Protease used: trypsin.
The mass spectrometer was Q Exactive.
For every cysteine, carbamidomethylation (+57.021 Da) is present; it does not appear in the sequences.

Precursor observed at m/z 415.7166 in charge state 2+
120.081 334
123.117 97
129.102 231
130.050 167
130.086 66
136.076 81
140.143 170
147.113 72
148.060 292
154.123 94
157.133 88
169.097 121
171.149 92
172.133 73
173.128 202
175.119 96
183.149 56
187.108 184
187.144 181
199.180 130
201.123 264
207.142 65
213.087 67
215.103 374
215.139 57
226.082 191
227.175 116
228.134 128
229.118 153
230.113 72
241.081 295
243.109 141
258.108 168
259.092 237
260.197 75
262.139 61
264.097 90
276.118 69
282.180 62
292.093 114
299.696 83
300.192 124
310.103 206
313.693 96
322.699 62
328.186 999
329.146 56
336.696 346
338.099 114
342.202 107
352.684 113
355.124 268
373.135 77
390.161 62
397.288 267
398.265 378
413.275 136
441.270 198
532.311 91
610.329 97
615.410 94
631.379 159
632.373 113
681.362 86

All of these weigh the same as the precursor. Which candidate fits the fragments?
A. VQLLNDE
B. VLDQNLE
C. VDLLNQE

C, that is, VDLLNQE.

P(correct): 95%
Explained peaks: {"148.060": "y1 +E", "276.118": "y2 +Q", "390.161": "y3 +N", "215.103": "b2 +VD", "328.186": "b3 +L", "441.270": "b4 +L", "130.050": "y1-H2O", "258.108": "y2-H2O", "259.092": "y2-NH3", "373.135": "y3-NH3", "187.108": "a2", "300.192": "a3", "413.275": "a4", "342.202": "int DLL"}